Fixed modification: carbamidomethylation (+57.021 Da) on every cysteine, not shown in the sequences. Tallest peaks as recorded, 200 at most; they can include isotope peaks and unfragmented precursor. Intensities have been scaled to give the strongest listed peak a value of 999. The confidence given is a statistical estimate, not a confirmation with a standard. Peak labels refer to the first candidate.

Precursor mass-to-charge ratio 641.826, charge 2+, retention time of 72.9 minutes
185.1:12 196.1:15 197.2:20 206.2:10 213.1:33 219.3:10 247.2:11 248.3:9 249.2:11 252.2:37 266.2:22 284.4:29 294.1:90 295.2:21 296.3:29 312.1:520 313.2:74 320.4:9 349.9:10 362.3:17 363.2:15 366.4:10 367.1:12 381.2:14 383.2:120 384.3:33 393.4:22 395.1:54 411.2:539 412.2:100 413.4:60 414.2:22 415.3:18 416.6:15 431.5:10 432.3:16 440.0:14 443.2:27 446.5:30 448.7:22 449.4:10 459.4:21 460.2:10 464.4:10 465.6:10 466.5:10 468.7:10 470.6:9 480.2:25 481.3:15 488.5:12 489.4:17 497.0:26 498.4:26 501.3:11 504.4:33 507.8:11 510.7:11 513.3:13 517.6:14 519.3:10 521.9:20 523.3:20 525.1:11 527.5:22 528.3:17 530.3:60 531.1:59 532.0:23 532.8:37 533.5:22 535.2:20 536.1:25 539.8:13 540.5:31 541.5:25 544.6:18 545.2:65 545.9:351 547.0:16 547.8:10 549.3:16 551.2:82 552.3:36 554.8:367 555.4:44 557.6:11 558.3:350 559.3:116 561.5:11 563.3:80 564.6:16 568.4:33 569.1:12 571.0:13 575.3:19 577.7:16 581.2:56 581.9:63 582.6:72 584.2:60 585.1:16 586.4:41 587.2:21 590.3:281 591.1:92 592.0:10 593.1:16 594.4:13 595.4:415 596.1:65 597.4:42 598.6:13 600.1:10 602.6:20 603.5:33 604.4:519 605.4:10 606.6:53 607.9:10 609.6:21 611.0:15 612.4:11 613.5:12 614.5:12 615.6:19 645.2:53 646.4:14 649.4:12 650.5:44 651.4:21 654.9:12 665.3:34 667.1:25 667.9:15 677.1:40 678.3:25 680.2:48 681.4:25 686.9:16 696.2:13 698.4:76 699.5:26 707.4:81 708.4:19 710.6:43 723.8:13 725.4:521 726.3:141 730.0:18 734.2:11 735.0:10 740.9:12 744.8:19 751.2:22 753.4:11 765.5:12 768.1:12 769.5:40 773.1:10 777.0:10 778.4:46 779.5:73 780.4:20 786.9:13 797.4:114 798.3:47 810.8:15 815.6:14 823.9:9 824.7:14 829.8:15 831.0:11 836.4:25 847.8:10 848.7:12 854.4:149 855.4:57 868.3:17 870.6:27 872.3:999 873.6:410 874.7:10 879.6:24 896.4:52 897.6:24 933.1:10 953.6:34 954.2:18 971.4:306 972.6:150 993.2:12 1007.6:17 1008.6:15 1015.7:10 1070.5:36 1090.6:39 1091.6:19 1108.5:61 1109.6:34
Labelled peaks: 213.1: b2 | 294.1: b3-H2O | 312.1: b3 | 383.2: a4 | 395.1: y4-H2O | 411.2: b4 | 412.2: b4 isotope | 523.3: y5-H2O | 530.3: a5 | 554.8: b10²⁺ | 558.3: b5 | 559.3: b5 isotope | 604.4: b11²⁺ | 707.4: y7-H2O | 708.4: y7-H2O isotope | 725.4: y7 | 726.3: y7 isotope | 854.4: y8-H2O | 872.3: y8 | 971.4: y9 | 1070.5: y10 | 1108.5: b10 | 1109.6: b10 isotope
Sequences that fit: {"DPVVFSPQHTVG": "99%"}
Molecular formula: C58H87N15O18
Share of listed intensity explained: 47%
Bond coverage: 6 of 11
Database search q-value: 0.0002
Protein: Inosine-5'-monophosphate dehydrogenase (gua1, O14344)

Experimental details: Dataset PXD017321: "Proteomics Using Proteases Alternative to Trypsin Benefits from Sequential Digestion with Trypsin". Sample origin: Schizosaccharomyces pombe OY26. Instrument used: LTQ Orbitrap Elite. Fragmentation used: CID. Fragment m/z values are accurate only to about 0.5.